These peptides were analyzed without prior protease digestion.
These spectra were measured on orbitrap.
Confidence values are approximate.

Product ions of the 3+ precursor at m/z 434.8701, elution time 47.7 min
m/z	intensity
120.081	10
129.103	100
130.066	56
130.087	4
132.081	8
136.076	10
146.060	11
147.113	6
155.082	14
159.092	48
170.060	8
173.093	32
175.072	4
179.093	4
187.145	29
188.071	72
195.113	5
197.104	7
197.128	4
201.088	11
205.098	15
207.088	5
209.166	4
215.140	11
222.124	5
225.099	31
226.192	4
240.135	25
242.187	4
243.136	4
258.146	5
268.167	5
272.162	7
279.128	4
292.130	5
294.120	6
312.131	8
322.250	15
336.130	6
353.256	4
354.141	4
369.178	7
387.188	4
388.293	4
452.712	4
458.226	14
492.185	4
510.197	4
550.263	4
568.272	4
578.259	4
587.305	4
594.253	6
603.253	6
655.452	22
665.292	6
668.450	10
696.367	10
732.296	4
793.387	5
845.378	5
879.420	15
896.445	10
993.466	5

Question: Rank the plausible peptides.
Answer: AEKELESHSSW, very high

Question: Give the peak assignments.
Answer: 159.092 Imm-W; 173.093 a2; 201.088 b2; 205.098 y1; 292.130 y2; 458.226 b4; 603.253 y5; 732.296 y6; 845.378 y7; 993.466 b9-H2O

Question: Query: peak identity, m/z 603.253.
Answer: You are looking at y5 at m/z 603.253, which corresponds to the last 5 residues (SHSSW), charge 1+.

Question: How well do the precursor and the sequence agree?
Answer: Against the calculated m/z of 434.8702, the error is -0.2 ppm.